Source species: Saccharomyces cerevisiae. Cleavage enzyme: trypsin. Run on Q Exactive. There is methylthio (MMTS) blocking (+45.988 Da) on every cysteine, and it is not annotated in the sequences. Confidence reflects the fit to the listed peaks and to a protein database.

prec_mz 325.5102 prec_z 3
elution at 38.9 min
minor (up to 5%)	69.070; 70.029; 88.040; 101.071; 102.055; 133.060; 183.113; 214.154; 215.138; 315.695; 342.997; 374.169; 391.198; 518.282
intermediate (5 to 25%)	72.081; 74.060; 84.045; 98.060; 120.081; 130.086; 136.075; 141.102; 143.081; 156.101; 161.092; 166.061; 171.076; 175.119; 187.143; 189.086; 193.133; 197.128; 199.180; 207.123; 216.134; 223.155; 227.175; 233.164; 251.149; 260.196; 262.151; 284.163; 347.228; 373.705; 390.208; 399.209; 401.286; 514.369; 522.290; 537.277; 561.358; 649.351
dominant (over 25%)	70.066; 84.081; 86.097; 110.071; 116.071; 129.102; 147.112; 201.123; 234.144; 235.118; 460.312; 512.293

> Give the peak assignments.
y1 +R 175.12
y2 +S 262.15
y3 +H 399.21
y4 +I 512.29
y5 +H 649.35
y6^2 +P 373.71
a1 88.04
a2 201.12
immonium P 70.07
immonium L/I 86.10
immonium H 110.07

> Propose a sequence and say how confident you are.
- DIPHIHSR: secure

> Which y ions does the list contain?
y1, y2, y3, y4, y5 and y6.